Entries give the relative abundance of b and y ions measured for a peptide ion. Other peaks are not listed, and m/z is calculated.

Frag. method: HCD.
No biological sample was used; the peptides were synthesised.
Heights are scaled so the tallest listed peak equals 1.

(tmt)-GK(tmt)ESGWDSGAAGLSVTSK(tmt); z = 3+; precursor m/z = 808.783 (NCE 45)
287.19 0.07 (b1)
322.73 0.03 (b2++)
376.28 0.42 (y1)
387.25 0.14 (b3++)
430.77 0.09 (b4++)
459.28 0.12 (b5++)
463.31 0.44 (y2)
552.32 0.10 (b6++)
564.36 0.53 (y3)
609.83 1.00 (b7++)
644.45 0.07 (b2)
653.35 0.25 (b8++)
663.42 0.16 (y4)
681.86 0.58 (b9++)
717.37 0.28 (b10++)
750.46 0.25 (y5)
752.89 0.10 (b11++)
773.49 0.08 (b3)
781.40 0.13 (b12++)
837.95 0.01 (b13++)
860.52 0.06 (b4)
863.54 0.04 (y6)
917.55 0.09 (b5)
920.56 0.11 (y7)
991.60 0.05 (y8)
1103.62 0.04 (b6)
1218.65 0.13 (b7)
1305.68 0.03 (b8)
1362.71 0.04 (b9)
1433.74 0.02 (b10)
1561.80 0.01 (b12)

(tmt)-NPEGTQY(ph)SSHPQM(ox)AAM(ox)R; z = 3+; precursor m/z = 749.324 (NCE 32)
175.12 0.27 (y1)
344.21 0.94 (b1)
393.19 0.11 (y3)
418.69 0.38 (y7++)
487.22 0.14 (y8++)
570.31 0.28 (b3)
705.80 0.91 (b10++)
818.35 0.22 (b12++)
836.38 1.00 (y7)
838.83 0.17 (y14++)
856.44 0.33 (b6)
951.88 0.20 (y16++)
962.91 0.18 (b15++)
1099.47 0.16 (b7)
1186.50 0.11 (b8)
1273.53 0.37 (b9)

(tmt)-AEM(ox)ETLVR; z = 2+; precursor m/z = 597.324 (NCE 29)
175.12 1.00 (y1)
274.19 0.56 (y2)
430.25 0.35 (b2)
488.32 0.58 (y4)
706.33 0.35 (b4)
807.38 0.10 (b5)
920.46 0.69 (b6)
1019.53 0.63 (b7)

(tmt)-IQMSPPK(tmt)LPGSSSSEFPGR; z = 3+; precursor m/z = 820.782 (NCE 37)
175.12 0.51 (y1)
232.14 0.04 (y2)
329.19 0.37 (y3)
343.25 0.75 (b1)
471.31 1.00 (b2)
476.26 0.52 (y4)
602.35 0.49 (b3)
605.30 0.04 (y5)
620.88 0.32 (b7++)
677.42 0.11 (b8++)
689.39 0.52 (b4)
692.34 0.09 (y6)
786.44 0.02 (b5)
837.95 0.11 (y14++)
866.40 0.08 (y8)
886.48 0.18 (y15++)
928.52 0.02 (b14++)
930.00 0.02 (y16++)
953.43 0.08 (y9)
1010.45 0.12 (y10)
1107.51 0.74 (y11)
1220.59 0.15 (y12)
1577.85 0.03 (y13)
1674.90 0.08 (y14)
1771.95 0.04 (y15)

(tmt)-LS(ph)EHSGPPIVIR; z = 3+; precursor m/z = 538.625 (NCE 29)
175.12 0.33 (y1)
288.20 0.04 (y2)
299.21 0.09 (y5++)
343.25 0.07 (b1)
347.73 1.00 (y6++)
387.27 0.07 (y3)
388.68 0.40 (b4++)
419.76 0.04 (y8++)
432.20 0.27 (b5++)
460.71 0.21 (b6++)
488.29 0.21 (y9++)
509.23 0.16 (b7++)
510.25 0.04 (b2)
552.81 0.10 (y10++)
597.41 0.80 (y5)
614.30 0.11 (b9++)
639.30 0.08 (b3)
663.84 0.10 (b10++)
694.46 0.67 (y6)
751.48 0.80 (y7)
776.35 0.07 (b4)
838.51 0.84 (y8)
920.41 0.04 (b6)

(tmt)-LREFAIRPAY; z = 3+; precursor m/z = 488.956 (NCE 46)
182.08 0.45 (y1)
250.18 0.39 (b2++)
253.12 0.15 (y2)
314.70 0.27 (b3++)
343.25 0.59 (b1)
350.17 0.46 (y3)
388.24 0.46 (b4++)
423.76 1.00 (b5++)
480.30 0.33 (b6++)
506.27 0.19 (y4)
619.36 0.33 (y5)
690.39 0.51 (y6)
775.47 0.10 (b4)
837.46 0.22 (y7)
846.50 0.18 (b5)
959.59 0.07 (b6)
966.50 0.08 (y8)

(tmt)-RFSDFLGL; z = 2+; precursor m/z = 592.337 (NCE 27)
132.10 0.06 (y1)
189.12 0.25 (y2)
302.21 0.06 (y3)
368.20 1.00 (b4++)
386.27 0.03 (b1)
441.74 0.18 (b5++)
449.28 0.03 (y4)
498.28 0.78 (b6++)
526.79 0.52 (b7++)
735.40 0.07 (b4)
882.47 0.06 (b5)
995.55 0.08 (b6)
1052.57 0.03 (b7)

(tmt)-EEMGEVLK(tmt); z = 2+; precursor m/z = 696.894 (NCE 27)
359.21 0.69 (b1)
376.28 1.00 (y1)
488.26 0.75 (b2)
489.36 0.55 (y2)
588.43 0.56 (y3)
619.30 0.40 (b3)
676.32 0.13 (b4)
717.47 0.11 (y4)
774.49 0.41 (y5)
805.36 0.50 (b5)
904.43 0.35 (b6)
1017.51 0.35 (b7)
1034.58 0.26 (y7)

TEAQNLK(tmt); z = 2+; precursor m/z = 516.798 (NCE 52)
231.10 0.70 (b2)
302.13 0.07 (b3)
376.28 1.00 (y1)
489.36 0.27 (y2)
603.40 0.18 (y3)

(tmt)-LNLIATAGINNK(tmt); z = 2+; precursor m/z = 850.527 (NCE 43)
343.25 0.42 (b1)
376.28 0.22 (y1)
457.30 1.00 (b2)
490.32 0.19 (y2)
570.38 0.70 (b3)
604.36 0.24 (y3)
683.47 0.37 (b4)
717.45 0.05 (y4)
754.50 0.22 (b5)
774.47 0.13 (y5)
845.50 0.08 (y6)
855.55 0.11 (b6)
926.59 0.04 (b7)
946.55 0.09 (y7)
983.61 0.10 (b8)
1017.59 0.11 (y8)
1096.69 0.01 (b9)
1130.67 0.04 (y9)

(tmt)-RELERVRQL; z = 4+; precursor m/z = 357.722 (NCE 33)
132.10 0.29 (y1)
193.64 0.50 (b1++)
258.16 0.50 (b2++)
305.19 0.83 (b5+++)
336.22 0.25 (y5++)
338.21 0.25 (b6+++)
379.22 0.46 (b4++)
390.24 1.00 (b7+++)
400.74 0.88 (y6++)
416.26 0.29 (y3)
457.27 0.71 (b5++)
506.81 0.29 (b6++)
515.33 0.38 (y4)
521.80 0.29 (y8++)

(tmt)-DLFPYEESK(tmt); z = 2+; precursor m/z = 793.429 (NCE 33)
345.20 0.53 (b1)
376.28 0.41 (y1)
458.28 0.65 (b2)
463.31 0.25 (y2)
491.26 0.04 (y6++)
592.35 0.20 (y3)
605.35 0.95 (b3)
721.39 0.09 (y4)
865.47 0.04 (b5)
884.46 0.07 (y5)
981.51 1.00 (y6)
994.51 0.07 (b6)
1123.55 0.07 (b7)
1128.58 0.21 (y7)
1241.66 0.09 (y8)

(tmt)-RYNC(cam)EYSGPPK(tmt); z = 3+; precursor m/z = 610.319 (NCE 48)
193.64 0.07 (b1++)
237.17 0.08 (y2++)
275.17 0.02 (b2++)
285.69 0.06 (y3++)
332.19 0.09 (b3++)
376.28 0.53 (y1)
386.27 0.12 (b1)
412.21 0.09 (b4++)
473.33 1.00 (y2)
476.73 0.35 (b5++)
549.33 0.03 (b2)
558.26 0.07 (b6++)
570.38 0.14 (y3)
601.78 0.06 (b7++)
627.40 0.12 (y4)
630.29 0.04 (b8++)
663.38 0.08 (b3)
714.43 0.08 (y5)
823.41 0.02 (b4)
877.50 0.01 (y6)
952.45 0.09 (b5)
1115.51 0.01 (b6)
1202.55 0.02 (b7)
1259.57 0.02 (b8)

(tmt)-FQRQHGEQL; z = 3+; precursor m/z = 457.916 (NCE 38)
132.10 0.27 (y1)
331.20 0.30 (b3++)
377.24 0.04 (b1)
395.23 0.28 (b4++)
463.76 0.50 (b5++)
492.27 0.59 (b6++)
505.30 0.05 (b2)
556.79 1.00 (b7++)
620.82 0.21 (b8++)
661.40 0.06 (b3)
789.46 0.06 (b4)
1112.58 0.02 (b7)